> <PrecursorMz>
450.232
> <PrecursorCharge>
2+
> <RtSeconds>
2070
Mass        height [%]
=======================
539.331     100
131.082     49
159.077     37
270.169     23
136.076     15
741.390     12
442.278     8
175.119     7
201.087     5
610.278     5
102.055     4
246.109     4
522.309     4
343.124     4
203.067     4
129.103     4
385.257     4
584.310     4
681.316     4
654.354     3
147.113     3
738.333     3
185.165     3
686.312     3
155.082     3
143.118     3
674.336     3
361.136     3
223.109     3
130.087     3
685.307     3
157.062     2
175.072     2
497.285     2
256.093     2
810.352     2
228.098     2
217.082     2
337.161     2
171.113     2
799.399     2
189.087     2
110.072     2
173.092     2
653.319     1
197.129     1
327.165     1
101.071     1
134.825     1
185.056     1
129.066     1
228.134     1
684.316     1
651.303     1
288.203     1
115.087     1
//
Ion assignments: y1 +R = 175.119, y2 +I = 288.203, y3 +P = 385.257, y4 +G = 442.278, y5 +P = 539.331, y5^2+ = 270.169, y6 +D = 654.354, y7 +S = 741.390, b2 +SA = 159.077, b3 +S = 246.109, b4 +D = 361.136, y5-17 = 522.309, b3-18 = 228.098, b4-18 = 343.124, a2 = 131.082, internal PG = 155.082, internal SD-28 = 175.072, internal SD-18 = 185.056, internal SD = 203.067
Call: SASDPGPIR
Assignment confidence: 99%
Modified residues: none
Elemental formula: C37H62N12O14
Calculated mass: 898.4508 Da
Share of listed intensity explained: 73%
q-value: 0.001
Stretches of unproven order: S1-A2

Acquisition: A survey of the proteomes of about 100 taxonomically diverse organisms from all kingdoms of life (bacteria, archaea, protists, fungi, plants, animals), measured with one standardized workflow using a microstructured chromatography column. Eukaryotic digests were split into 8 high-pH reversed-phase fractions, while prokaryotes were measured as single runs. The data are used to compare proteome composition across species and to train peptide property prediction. The sample: organism: Gallus gallus; fraction: high-pH fraction 7. The protease used was trypsin. The instrument was Q Exactive, and the fragmentation method was HCD.